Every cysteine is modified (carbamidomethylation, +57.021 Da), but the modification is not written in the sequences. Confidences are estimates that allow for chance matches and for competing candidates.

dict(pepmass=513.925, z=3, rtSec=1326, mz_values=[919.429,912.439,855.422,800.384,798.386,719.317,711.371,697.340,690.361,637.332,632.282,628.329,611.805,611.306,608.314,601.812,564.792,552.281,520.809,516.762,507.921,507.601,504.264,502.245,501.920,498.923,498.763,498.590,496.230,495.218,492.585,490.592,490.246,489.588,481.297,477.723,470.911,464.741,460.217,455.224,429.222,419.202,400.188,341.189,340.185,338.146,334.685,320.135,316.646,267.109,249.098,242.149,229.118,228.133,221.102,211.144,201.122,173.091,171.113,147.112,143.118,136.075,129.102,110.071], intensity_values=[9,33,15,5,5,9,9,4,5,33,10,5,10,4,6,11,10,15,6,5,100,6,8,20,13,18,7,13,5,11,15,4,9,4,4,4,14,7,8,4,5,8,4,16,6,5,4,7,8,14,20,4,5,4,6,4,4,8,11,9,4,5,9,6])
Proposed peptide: EHAVAISLSHTSCK, 99%
Mods: only the fixed ones; Monoisotopic mass: 1538.7511 Da; Intensity explained: 56%; Bond coverage: 10 of 13; Neutral mass: 1538.753 Da
Fragment annotation:
* 147.112 = y1
* 495.218 = y4
* 632.282 = y5
* 316.646 = y5²⁺
* 719.317 = y6
* 919.429 = y8
* 460.217 = y8²⁺
* 516.762 = y9²⁺
* 552.281 = y10²⁺
* 601.812 = y11²⁺
* 637.332 = y12²⁺
* 470.911 = y13³⁺
* 267.109 = b2
* 338.146 = b3
* 697.340 = b13²⁺
* 129.102 = y1-H2O
* 628.329 = y12-H2O²⁺
* 249.098 = b2-H2O
* 320.135 = b3-H2O
* 419.202 = b4-H2O
* 490.246 = b5-H2O
* 690.361 = b7-H2O
* 564.792 = b11-H2O²⁺
* 608.314 = b12-H2O²⁺
* 507.921 = parent-H2O³⁺
* 143.118 = int(AV-CO)
* 171.113 = int(AV)
* 201.122 = int(IS)
* 242.149 = int(AVA)
* 110.071 = H immonium

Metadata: Note that fragmentation was by HCD. No biological sample was used; the peptides were synthesised.